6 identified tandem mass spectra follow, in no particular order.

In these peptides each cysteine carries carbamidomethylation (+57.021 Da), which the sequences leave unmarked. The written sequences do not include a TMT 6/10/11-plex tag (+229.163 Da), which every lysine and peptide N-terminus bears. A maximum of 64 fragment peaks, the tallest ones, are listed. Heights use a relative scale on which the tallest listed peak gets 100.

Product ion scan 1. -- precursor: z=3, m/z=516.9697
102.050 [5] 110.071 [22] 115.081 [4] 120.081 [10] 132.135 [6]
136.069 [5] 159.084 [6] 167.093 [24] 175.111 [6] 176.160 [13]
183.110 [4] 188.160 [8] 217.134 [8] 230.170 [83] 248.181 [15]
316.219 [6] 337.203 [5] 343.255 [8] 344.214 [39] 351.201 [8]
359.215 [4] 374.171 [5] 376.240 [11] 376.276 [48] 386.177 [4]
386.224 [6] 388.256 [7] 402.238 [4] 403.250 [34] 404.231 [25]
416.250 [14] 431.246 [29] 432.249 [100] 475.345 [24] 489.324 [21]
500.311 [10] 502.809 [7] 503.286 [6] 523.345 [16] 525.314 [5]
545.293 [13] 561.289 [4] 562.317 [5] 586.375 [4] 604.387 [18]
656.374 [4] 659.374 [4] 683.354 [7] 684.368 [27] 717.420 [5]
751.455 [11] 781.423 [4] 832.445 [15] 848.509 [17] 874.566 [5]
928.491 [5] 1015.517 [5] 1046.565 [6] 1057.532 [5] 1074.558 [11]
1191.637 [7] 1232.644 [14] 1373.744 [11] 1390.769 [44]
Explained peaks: 120.081 -> imm(F); 230.170 -> cleaved tag; 351.201 -> b3^2; 374.171 -> PFE internal; 376.276 -> y1; 388.256 -> a1; 416.250 -> b1; 475.345 -> y2; 502.809 -> y6^2; 545.293 -> b2; 586.375 -> y3-H2O; 604.387 -> y3; 684.368 -> b3-NH3; 751.455 -> y4; 781.423 -> b4-NH3; 848.509 -> y5; 928.491 -> b5-NH3; 1046.565 -> a6; 1057.532 -> b6-NH3; 1074.558 -> b6
Possible sequences:
1. WERPFEVK 0.99

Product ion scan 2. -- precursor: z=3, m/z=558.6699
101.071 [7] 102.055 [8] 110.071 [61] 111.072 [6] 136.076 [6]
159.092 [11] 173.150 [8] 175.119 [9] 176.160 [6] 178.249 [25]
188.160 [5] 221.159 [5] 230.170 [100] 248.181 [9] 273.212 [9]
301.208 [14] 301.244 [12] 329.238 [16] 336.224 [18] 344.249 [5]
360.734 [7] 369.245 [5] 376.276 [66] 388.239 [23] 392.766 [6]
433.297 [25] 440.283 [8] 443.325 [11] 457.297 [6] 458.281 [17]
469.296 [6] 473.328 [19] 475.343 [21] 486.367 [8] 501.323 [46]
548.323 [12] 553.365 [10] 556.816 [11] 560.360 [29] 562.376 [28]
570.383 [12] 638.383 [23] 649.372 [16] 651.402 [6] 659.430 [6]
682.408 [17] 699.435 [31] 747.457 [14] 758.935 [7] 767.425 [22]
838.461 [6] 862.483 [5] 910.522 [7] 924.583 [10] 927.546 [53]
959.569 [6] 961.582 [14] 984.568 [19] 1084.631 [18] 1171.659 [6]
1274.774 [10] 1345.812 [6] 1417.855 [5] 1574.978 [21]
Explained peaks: 101.071 -> imm(Q); 102.055 -> imm(E); 230.170 -> cleaved tag; 376.276 -> y1; 440.283 -> b2-NH3; 475.343 -> y2; 553.365 -> b3-NH3; 556.816 -> b8^2; 562.376 -> y3; 682.408 -> b4-NH3; 699.435 -> b4; 747.457 -> y5; 862.483 -> y6; 910.522 -> b6-NH3; 927.546 -> b6; 984.568 -> b7
Possible sequences:
1. RALELDGQSVK 0.99

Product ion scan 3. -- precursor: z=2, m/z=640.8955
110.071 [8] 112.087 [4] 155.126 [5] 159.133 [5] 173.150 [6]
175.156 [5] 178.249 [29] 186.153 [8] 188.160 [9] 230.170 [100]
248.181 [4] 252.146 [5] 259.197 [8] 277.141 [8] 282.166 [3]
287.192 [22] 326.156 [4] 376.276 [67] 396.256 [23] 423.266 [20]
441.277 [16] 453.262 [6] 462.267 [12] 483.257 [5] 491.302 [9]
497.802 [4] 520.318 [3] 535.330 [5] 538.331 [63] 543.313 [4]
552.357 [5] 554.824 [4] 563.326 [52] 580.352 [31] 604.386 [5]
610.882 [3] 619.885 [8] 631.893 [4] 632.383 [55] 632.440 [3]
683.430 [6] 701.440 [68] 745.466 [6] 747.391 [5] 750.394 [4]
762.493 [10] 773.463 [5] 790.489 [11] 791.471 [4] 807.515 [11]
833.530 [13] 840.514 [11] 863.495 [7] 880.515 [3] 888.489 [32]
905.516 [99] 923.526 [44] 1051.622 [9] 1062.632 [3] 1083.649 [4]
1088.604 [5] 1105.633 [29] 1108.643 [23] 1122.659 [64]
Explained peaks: 110.071 -> imm(H); 112.087 -> imm(R-NH3); 230.170 -> cleaved tag; 259.197 -> a1; 287.192 -> b1; 376.276 -> y1; 396.256 -> a2; 453.262 -> b6^2; 491.302 -> y2; 497.802 -> y6^2; 552.357 -> a3; 563.326 -> b3-NH3; 580.352 -> b3; 604.386 -> y3; 631.893 -> parent-H2O^2; 632.383 -> parent-NH3^2; 683.430 -> y4-H2O; 701.440 -> y4; 762.493 -> a5; 773.463 -> b5-NH3; 790.489 -> b5; 840.514 -> y5-NH3; 888.489 -> b6-NH3; 905.516 -> b6
Possible sequences:
1. GHRPLDK 0.95

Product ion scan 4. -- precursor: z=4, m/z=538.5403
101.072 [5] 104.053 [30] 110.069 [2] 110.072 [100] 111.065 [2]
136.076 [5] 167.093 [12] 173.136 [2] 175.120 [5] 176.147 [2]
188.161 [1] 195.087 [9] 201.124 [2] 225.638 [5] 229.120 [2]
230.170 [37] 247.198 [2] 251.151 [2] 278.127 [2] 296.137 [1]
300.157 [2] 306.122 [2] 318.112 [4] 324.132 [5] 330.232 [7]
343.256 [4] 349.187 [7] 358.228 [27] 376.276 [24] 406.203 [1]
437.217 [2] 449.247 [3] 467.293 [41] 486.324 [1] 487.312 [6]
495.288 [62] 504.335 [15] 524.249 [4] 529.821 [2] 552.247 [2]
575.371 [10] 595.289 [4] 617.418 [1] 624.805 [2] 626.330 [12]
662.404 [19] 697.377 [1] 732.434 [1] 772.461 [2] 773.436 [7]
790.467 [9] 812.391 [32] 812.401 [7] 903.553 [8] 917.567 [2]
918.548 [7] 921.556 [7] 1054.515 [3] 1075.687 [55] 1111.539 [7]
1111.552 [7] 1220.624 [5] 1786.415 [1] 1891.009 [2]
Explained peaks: 101.072 -> imm(Q); 104.053 -> imm(M); 110.072 -> imm(H); 167.093 -> GH-CO internal; 195.087 -> GH internal; 201.124 -> DL-CO internal; 229.120 -> DL internal; 230.170 -> cleaved tag; 251.151 -> HL internal; 300.157 -> ADL internal; 306.122 -> EGH-H2O internal; 318.112 -> MAD internal; 324.132 -> EGH internal; 330.232 -> a1; 349.187 -> b4^2; 358.228 -> b1; 376.276 -> y1; 437.217 -> LEGH internal; 467.293 -> a2; 486.324 -> y2-H2O; 487.312 -> y2-NH3; 495.288 -> b2; 504.335 -> y2; 575.371 -> y3; 624.805 -> b9^2; 626.330 -> b3; 662.404 -> y4; 772.461 -> y5-H2O; 773.436 -> y5-NH3; 790.467 -> y5; 812.391 -> b5; 903.553 -> y6; 1054.515 -> b7; 1111.539 -> b8
Possible sequences:
1. QHMADLEGHLQSAQK 0.99

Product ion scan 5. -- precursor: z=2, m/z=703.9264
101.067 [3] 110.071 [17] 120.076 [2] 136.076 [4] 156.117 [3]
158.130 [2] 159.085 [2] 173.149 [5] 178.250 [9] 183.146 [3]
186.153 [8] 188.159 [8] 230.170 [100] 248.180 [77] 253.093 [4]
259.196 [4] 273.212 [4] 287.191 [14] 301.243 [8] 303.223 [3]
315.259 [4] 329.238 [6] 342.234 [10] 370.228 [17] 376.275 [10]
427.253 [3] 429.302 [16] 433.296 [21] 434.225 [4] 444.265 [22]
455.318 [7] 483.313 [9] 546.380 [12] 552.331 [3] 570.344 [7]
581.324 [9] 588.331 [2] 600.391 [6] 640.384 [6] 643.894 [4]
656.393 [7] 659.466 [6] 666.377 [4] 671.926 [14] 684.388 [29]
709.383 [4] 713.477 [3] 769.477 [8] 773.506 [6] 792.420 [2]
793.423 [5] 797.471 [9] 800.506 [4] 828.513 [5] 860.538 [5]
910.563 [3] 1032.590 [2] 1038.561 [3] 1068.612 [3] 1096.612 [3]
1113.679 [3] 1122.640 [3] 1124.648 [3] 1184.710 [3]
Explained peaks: 230.170 -> cleaved tag; 259.196 -> a1; 287.191 -> b1; 370.228 -> b2-CH4SO; 376.275 -> y1; 433.296 -> y2; 434.225 -> b2; 483.313 -> b3-CH4SO; 546.380 -> y3; 570.344 -> b4-CH4SO; 659.466 -> y4; 671.926 -> parent-CH4SO^2; 684.388 -> b5-CH4SO; 773.506 -> y5; 797.471 -> b6-CH4SO; 860.538 -> y6
Possible sequences:
1. GM(+15.99)ISNLLGK 0.90

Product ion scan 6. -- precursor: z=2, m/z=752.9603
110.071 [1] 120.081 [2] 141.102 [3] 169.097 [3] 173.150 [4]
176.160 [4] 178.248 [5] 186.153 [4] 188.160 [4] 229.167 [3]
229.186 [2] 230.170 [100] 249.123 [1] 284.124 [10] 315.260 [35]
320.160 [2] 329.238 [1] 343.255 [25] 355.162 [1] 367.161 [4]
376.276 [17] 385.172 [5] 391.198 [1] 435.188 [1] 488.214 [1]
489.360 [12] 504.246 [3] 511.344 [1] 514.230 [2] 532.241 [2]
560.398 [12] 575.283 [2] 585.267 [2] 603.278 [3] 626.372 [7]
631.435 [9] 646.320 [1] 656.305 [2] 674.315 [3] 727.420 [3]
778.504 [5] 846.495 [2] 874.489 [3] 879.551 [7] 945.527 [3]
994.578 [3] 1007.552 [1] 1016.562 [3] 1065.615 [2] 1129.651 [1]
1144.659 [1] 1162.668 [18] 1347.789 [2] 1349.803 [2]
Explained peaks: 120.081 -> imm(F); 141.102 -> PA-CO internal; 169.097 -> PA internal; 230.170 -> cleaved tag; 249.123 -> TF internal; 284.124 -> PAD internal; 315.260 -> a1; 320.160 -> TFA internal; 343.255 -> b1; 376.276 -> y1; 385.172 -> PADT internal; 391.198 -> TFAA internal; 435.188 -> ADTF internal; 489.360 -> y2; 511.344 -> b3; 532.241 -> PADTF internal; 560.398 -> y3; 603.278 -> PADTFA internal; 626.372 -> b4; 631.435 -> y4; 727.420 -> b5; 778.504 -> y5; 846.495 -> a6; 874.489 -> b6; 879.551 -> y6; 945.527 -> b7; 994.578 -> y7; 1016.562 -> b8; 1065.615 -> y8; 1129.651 -> b9; 1144.659 -> y9-H2O; 1162.668 -> y9
Possible sequences:
1. IPADTFAALK 0.99

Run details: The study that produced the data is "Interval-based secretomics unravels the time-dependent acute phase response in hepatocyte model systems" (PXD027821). The specimen is from Homo sapiens. Secretomes dried, processed by SP3, digested with trypsin/LysC, TMT-labelled, pooled, high-pH reversed-phase fractionated into 8 fractions; nanoLC C18 50 cm, DDA on Q Exactive Plus or Orbitrap Fusion Lumos. The proteins were cleaved with trypsin.